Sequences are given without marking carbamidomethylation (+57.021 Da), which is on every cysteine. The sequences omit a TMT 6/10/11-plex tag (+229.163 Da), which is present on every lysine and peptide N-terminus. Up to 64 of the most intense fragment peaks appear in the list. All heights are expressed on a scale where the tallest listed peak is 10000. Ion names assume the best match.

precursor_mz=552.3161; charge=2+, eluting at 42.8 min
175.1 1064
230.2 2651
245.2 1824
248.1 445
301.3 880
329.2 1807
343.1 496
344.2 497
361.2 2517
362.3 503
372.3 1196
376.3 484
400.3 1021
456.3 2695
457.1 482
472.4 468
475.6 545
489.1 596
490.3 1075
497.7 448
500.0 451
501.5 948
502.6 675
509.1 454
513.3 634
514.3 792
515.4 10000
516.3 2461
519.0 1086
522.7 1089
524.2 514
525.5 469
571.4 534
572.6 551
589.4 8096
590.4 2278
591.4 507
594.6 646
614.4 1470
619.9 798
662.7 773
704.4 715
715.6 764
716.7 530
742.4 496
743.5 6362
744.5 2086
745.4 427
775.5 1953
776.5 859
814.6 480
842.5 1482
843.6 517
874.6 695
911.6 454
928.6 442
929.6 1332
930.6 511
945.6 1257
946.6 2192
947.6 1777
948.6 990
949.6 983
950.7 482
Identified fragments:
b3: 515.4
y5: 589.4
b5: 743.5
y3: 361.2
b3 iso1: 516.3
y5 iso1: 590.4
b5 iso1: 744.5
y7: 775.5
y2-17: 245.2
b1: 329.2
b6: 842.5
b4: 614.4
b7: 929.6
a2: 372.3
y4: 490.3
y1: 175.1
b2: 400.3
a1: 301.3
y7 iso1: 776.5
y6: 704.4
y5-18: 571.4
b6 iso1: 843.6
b7 iso1: 930.6
y3 iso1: 362.3
a6: 814.6
b7-18: 911.6
Putative IDs:
#1 VADVEVSR (0.99)
Modifications: only the fixed ones
Elemental formula: C44[13C]4H83N12[15N]O16
Calculated mass: 1102.6185 Da
Matched intensity: 63%
Bonds covered: 7 of 7
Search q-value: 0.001
Taxon: Pelagomonas calceolata
Stretches of unproven order: none

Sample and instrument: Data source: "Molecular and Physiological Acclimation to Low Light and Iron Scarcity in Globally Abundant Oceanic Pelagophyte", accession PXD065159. Sample origin: Pelagomonas calceolata. Sample details: strain: CCMP1756; material: cells; medium: Aquil synthetic seawater; mixed conditions: iron replete, deplete and resupply at high and low light, day and night, plus pooled reference; fraction: 10. The enzyme used for digestion was trypsin. Instrument: LTQ Orbitrap Velos, CID. Fragment masses are of low resolution, good to about 0.5 m/z.